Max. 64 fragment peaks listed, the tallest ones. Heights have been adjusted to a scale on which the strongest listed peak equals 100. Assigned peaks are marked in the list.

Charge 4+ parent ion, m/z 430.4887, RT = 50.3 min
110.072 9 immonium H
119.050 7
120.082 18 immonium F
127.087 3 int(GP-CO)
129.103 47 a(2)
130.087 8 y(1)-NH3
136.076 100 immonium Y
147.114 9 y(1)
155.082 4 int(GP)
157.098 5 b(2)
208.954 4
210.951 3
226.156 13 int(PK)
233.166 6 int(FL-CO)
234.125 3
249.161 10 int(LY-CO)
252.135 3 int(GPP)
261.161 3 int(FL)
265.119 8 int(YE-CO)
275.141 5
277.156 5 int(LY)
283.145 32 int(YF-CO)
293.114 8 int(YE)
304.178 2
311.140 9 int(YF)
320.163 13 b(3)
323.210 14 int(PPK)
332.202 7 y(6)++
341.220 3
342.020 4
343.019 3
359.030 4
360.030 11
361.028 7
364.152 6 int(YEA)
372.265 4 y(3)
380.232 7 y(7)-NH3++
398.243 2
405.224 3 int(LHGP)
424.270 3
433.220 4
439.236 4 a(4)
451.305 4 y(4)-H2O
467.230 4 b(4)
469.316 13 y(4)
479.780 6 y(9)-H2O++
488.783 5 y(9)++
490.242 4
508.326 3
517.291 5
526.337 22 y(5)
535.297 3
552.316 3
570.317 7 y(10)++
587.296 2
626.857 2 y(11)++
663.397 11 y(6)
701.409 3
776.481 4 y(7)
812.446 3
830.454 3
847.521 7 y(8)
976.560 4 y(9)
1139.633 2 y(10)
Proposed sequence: GVYFLYEALHGPPKK
ID confidence: high, 99%
Other contenders: none close
Mods: none; Molecular formula: C84H123N19O20; Precursor mass error: +3.8 ppm; Bonds covered: 12 of 14; From protein: Adenylosuccinate synthetase isozyme 2 (ADSS2, P30520); Taxon: Homo sapiens; Precursor neutral mass: 1717.926 Da

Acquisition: The biological source of the sample is Homo sapiens. Fragmentation | HCD.